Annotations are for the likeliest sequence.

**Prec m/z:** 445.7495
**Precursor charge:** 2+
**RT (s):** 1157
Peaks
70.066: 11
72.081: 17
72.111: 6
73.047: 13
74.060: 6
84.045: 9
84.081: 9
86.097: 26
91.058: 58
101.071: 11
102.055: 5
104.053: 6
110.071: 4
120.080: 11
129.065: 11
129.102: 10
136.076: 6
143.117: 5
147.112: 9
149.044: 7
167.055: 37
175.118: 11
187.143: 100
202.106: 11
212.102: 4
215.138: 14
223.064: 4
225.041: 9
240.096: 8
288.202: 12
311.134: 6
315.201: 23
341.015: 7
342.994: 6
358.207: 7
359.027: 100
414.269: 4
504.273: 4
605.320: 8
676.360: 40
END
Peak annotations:
187.143: a2+
676.360: y6+
86.097: immonium L/I
215.138: b2+
288.202: y2+
175.118: y1+
84.045: immonium E-H2O
605.320: y5+
74.060: a1+
102.055: immonium E
504.273: y4+
Peptide call: TIATSEIR
Confidence in the match: secure, 99%
Other contenders: none in contention
Error: -2.7 ppm
Matched intensity: 36%
From protein: Putative Amylo-alpha-1,6-glucosidase (NITMOv2_2514, A0A0K2GEB6)
Residues the ladder does not order: T1-I2, S5-E6

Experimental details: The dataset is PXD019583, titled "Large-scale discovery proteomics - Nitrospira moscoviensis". The sample derives from Nitrospira moscoviensis. Sample details: run type: fraction series; strain: M-1; genome: NZ_CP011801.1; material: cells; medium: NOB mineral salts medium with nitrite; setting: membrane bioreactor, steady state; extract: soluble protein fraction, high pH reversed-phase fractionated; fraction: high pH fraction 2. Proteins were cut into peptides with trypsin. Instrument used: Q Exactive.